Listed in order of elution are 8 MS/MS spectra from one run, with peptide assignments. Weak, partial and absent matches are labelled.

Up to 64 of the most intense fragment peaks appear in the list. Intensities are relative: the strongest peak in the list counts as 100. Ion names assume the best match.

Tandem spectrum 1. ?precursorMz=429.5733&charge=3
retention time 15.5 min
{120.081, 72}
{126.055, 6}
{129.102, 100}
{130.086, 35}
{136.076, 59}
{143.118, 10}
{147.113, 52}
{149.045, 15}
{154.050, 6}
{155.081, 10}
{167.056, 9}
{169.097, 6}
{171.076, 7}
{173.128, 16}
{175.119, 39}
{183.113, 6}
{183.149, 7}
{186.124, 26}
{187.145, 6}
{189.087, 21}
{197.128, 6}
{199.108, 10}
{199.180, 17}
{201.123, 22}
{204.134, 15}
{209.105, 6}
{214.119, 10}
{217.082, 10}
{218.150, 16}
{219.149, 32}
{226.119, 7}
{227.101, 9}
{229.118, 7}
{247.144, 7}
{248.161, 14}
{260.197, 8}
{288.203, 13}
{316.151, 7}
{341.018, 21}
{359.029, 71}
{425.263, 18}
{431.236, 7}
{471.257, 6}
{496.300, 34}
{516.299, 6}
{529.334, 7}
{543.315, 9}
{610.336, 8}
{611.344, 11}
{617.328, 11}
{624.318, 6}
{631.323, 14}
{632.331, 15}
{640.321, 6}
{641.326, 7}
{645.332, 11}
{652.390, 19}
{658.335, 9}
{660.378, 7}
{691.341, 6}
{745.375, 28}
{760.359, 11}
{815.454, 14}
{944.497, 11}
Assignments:
136.076  imm. Y
175.119  y_1
226.119  b_2-17
288.203  y_2
425.263  y_3
471.257  b_4
496.300  y_4
652.390  y_6
691.341  b_6
815.454  y_7
944.497  y_8
Likeliest peptide: KNVEYGVAHIR selected as M+1
P(correct): 99%
Lower-ranked matches: none found

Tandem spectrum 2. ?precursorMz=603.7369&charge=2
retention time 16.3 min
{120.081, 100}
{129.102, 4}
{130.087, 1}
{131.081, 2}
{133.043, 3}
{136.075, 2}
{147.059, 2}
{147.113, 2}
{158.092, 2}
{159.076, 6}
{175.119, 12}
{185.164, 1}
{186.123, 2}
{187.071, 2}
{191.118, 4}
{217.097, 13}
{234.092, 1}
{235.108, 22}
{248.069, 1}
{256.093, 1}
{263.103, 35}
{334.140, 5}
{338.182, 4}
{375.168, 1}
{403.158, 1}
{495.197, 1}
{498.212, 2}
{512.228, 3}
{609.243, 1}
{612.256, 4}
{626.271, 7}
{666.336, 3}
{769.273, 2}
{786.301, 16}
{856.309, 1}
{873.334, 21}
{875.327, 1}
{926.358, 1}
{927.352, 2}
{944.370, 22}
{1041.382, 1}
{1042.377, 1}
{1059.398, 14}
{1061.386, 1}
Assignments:
120.081  imm. F
131.081  internal AS-28
133.043  imm. C(cam)
136.075  imm. Y
158.092  y_1-17
159.076  internal AS
175.119  y_1
187.071  internal DA
235.108  a_2
263.103  b_2
334.140  b_3
338.182  y_2
403.158  b_4-18
498.212  y_3
612.256  y_4
769.273  y_5-17
786.301  y_5
856.309  y_6-17
873.334  y_6
926.358  y_7-18
927.352  y_7-17
944.370  y_7
1041.382  y_8-18
1042.377  y_8-17
1059.398  y_8
Likeliest peptide: FDASC[Propionamide]NC[Carbamidomethyl]YR
P(correct): 90%
Lower-ranked matches: none found

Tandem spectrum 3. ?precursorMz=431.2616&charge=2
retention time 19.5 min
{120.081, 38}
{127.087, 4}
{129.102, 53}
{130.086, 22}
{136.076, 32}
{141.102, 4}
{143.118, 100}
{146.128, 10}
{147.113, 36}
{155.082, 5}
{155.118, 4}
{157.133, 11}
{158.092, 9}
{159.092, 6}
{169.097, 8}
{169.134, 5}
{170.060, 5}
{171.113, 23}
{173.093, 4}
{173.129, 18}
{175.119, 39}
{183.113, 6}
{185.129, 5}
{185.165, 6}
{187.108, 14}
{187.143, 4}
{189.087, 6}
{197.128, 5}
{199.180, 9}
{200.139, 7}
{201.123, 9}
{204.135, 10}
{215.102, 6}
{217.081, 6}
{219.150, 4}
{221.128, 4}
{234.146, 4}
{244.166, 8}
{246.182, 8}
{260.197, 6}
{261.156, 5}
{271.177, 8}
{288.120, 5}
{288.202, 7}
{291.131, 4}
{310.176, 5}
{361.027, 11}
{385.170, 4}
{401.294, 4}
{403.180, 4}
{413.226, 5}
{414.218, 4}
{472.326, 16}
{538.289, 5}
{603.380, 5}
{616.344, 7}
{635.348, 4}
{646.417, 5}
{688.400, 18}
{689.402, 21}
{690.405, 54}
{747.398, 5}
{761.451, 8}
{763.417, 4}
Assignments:
143.118  a_2
158.092  y_1-17
171.113  b_2
175.119  y_1
271.177  y_2-17
288.120  internal SEA
288.202  y_2
472.326  y_4
688.400  y_6
689.402  y_6 iso1
690.405  y_6 iso2
Likeliest peptide: AVSEAIIR selected as M+3
P(correct): 98%
Lower-ranked matches: none found

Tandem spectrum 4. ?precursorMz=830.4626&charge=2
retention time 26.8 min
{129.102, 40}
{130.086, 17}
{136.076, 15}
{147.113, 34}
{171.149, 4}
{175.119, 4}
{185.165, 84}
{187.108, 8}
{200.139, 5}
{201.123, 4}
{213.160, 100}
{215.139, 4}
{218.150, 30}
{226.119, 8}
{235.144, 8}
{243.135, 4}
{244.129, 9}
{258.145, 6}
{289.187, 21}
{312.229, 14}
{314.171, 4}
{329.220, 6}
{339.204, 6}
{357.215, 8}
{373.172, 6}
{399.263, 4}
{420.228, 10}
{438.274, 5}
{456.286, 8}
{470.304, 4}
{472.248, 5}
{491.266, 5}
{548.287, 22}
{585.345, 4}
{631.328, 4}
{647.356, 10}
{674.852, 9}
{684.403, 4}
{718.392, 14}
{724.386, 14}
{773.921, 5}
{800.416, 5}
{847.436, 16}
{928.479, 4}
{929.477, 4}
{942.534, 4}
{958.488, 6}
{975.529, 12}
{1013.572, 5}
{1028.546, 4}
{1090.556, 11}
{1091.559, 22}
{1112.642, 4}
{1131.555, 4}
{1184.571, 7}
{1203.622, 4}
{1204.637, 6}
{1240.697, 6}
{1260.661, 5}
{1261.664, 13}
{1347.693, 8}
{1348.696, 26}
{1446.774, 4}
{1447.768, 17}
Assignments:
129.102  y_1-18
130.086  y_1-17
147.113  y_1
185.165  a_2
187.108  internal VS
200.139  y_2-18
201.123  y_2-17
213.160  b_2
218.150  y_2
244.129  internal DK
258.145  internal KE
289.187  y_3
312.229  b_3
357.215  internal IDK
373.172  internal DKE
399.263  b_4
420.228  y_4
438.274  b_5-18
456.286  b_5
491.266  y_5
548.287  y_6
647.356  y_7
718.392  y_8
847.436  y_9
975.529  y_10
1090.556  y_11
1091.559  y_11 iso1
1260.661  y_13
1261.664  y_13 iso1
1347.693  y_14
1348.696  y_14 iso1
1446.774  y_15
1447.768  y_15 iso1
Likeliest peptide: IVVSGIDKEAVGAMAAK selected as M+1
P(correct): 99%
Lower-ranked matches: none found

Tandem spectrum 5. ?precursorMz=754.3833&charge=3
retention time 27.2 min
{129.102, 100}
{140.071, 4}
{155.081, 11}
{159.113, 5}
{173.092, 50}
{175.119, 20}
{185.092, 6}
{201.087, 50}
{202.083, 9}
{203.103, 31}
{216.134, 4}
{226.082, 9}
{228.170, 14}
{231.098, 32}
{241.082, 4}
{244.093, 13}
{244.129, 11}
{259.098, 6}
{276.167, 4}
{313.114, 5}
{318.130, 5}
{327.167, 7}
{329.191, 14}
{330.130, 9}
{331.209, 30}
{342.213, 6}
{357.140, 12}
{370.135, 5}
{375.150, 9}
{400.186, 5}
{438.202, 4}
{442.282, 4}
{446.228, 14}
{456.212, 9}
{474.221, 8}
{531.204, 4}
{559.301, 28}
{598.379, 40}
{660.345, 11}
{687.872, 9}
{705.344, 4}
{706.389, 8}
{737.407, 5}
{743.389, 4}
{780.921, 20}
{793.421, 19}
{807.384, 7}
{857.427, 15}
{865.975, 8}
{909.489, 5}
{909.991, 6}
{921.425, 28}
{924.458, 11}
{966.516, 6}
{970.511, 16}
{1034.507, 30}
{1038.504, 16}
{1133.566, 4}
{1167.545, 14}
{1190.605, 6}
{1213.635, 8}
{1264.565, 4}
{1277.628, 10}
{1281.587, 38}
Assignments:
175.119  y_1
318.130  b_2
331.209  y_3
357.140  b_3-18
375.150  b_3
687.872  y_14^2
743.389  y_8
1034.507  y_11
Likeliest peptide: MWGAVGRAGLRAFSGGGSPNVGR selected as M+1
P(correct): 40%
Lower-ranked matches: MWGAVGRAGLRAFSGGGSPN[Deamidated]VGR (prob. 5%); other (prob. 55%)

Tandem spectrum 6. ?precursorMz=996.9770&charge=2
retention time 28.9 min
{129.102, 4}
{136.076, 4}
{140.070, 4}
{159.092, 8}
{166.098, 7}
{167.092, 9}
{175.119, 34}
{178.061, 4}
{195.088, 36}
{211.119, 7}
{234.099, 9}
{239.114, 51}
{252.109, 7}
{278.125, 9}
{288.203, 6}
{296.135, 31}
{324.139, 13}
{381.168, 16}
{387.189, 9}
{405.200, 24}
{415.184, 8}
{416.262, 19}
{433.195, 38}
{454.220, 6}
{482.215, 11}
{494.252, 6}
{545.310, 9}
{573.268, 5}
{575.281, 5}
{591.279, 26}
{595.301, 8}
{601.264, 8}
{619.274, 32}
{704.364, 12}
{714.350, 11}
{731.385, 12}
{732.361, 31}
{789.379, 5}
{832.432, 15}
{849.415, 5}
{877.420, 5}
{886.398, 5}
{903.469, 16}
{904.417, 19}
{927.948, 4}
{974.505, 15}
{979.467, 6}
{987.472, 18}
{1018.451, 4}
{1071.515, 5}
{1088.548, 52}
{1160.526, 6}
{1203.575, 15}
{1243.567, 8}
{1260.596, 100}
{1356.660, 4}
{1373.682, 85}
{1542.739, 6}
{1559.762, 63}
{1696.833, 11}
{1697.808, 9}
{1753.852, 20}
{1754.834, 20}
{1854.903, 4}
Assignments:
159.092  imm. W
167.092  internal GH-28
175.119  y_1
195.088  internal GH
211.119  a_2
239.114  b_2
278.125  b_3-18
288.203  y_2
296.135  b_3
381.168  internal GHW
405.200  a_4
415.184  b_4-18
416.262  y_3
433.195  b_4
482.215  internal TGHW
494.252  internal GHWL
591.279  a_5
601.264  b_5-18
619.274  b_5
704.364  a_6
714.350  b_6-18
731.385  y_5
732.361  b_6
789.379  b_7
832.432  y_6
877.420  y_15^2
886.398  b_8-18
903.469  y_7
927.948  y_16^2
974.505  y_8
987.472  parent-18^2
1018.451  b_9
1071.515  y_9-17
1088.548  y_9
1160.526  b_11
1203.575  y_10
1243.567  b_12-18
1260.596  y_11
1356.660  y_12-17
1373.682  y_12
1542.739  y_13-17
1559.762  y_13
1696.833  y_14
1753.852  y_15
1854.903  y_16
Likeliest peptide: HTGHWLGDNAATWEQLR selected as M+1
P(correct): 99%
Lower-ranked matches: none found

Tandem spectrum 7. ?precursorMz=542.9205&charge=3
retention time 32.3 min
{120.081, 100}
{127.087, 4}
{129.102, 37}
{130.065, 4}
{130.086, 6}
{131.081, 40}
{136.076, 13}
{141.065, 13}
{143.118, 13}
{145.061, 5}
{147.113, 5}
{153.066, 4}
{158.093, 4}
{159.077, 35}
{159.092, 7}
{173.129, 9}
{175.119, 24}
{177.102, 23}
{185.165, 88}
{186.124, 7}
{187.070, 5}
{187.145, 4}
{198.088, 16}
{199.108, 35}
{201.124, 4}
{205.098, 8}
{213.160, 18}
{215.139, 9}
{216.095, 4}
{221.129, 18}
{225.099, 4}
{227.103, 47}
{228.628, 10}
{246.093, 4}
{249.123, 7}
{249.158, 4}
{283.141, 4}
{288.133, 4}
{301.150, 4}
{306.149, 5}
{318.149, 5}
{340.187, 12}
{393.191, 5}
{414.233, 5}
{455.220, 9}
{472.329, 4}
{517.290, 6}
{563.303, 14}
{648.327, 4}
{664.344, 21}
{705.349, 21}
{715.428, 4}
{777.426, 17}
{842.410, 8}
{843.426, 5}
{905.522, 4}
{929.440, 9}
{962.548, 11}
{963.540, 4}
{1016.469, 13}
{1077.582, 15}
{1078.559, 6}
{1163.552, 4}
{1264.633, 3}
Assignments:
120.081  imm. F
131.081  a_2
141.065  b_2-18
158.093  y_1-17
159.077  b_2
159.092  imm. W
175.119  y_1
198.088  b_3-18
216.095  b_3
246.093  internal GMG
517.290  y_4
648.327  y_5
705.349  y_6
842.410  y_7
929.440  y_8
1016.469  y_9
1163.552  y_10
Likeliest peptide: ASGFTFSSHGMGWVR
P(correct): 75%
Lower-ranked matches: other (prob. 25%)

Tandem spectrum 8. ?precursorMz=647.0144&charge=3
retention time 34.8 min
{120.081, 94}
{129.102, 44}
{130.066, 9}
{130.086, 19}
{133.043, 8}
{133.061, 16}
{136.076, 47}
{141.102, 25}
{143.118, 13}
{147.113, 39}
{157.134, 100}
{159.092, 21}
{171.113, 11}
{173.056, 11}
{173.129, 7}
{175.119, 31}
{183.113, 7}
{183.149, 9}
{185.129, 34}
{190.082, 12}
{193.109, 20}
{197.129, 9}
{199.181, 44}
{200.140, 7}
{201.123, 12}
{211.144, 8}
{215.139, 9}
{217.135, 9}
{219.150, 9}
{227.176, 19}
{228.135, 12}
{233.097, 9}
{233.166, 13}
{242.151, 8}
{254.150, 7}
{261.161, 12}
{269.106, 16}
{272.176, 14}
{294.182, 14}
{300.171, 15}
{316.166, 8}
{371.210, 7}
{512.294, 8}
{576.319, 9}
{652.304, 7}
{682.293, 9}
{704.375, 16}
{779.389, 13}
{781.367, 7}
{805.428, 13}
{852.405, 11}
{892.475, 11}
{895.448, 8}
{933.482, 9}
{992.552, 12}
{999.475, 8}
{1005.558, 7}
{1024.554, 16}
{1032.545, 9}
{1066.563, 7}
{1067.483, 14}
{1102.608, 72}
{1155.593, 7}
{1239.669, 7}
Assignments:
120.081  imm. F
157.134  a_2
175.119  y_1
185.129  b_2
316.166  y_5-17^2
779.389  y_6
892.475  y_7
933.482  b_9
1005.558  y_8
1102.608  y_9
1239.669  y_10
Likeliest peptide: AIIDQGTHPLLMQTPFR selected as M+1
P(correct): 90%
Lower-ranked matches: none found

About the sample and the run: For digestion, trypsin was used. Instrument: Q Exactive HF, HCD.